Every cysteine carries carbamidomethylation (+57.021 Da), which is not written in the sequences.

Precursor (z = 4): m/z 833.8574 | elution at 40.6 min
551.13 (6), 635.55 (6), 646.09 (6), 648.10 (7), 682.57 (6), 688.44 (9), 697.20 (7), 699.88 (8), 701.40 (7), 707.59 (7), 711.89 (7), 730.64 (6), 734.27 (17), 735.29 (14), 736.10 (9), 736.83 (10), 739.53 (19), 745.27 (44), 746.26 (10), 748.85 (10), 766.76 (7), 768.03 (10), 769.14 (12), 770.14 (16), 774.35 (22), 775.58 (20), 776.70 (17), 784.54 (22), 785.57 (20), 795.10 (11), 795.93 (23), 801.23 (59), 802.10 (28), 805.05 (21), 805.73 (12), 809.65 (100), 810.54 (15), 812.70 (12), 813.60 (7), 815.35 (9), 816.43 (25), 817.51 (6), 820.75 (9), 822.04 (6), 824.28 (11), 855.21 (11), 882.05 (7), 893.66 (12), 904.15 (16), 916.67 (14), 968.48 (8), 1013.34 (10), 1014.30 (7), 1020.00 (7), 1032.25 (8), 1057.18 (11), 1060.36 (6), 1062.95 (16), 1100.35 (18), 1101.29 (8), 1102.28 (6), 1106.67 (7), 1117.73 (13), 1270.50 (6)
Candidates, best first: {"EREHQASQEAQQQQQQQGLSDQDS(ph)PDEK": "90%"}
Chemical formula: C128H203N44O59P
Calculated mass: 3331.3975 Da
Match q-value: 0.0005
From protein: Transmembrane and coiled-coil domains protein 2 (Tmcc2, Q80W04)
Species: Mus musculus
Order taken from the database: E1-Q12, G18-L19, D21-Q22, S24-K28
Marked peaks:
| m/z | ion |
|---|---|
| 809.65 | p-H3PO4++++ |
| 745.27 | b(19)+++ |
| 1100.35 | y(9) |
| 734.27 | b(6)-NH3 |
| 770.14 | y(6) |
| 904.15 | b(15)++ |
| 893.66 | b(23)+++ |
| 1013.34 | y(8) |
| 1032.25 | b(17)++ |
| 1101.29 | y(9) M+1 |
| 699.88 | y(12)++ |
| 711.89 | b(12)++ |
| 1014.30 | y(8) M+1 |
| 1270.50 | y(11) |

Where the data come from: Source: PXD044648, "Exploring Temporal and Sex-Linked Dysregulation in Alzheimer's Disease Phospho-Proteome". Taxonomy: Mus musculus. Sample details: material: hippocampus; time: 9 months of age; extract: TiO2-enriched phosphopeptides. Peptides were generated by digestion with trypsin. Instrument = LTQ Orbitrap Elite; fragmentation = CID. Fragment masses are of low resolution, good to about 0.5 m/z.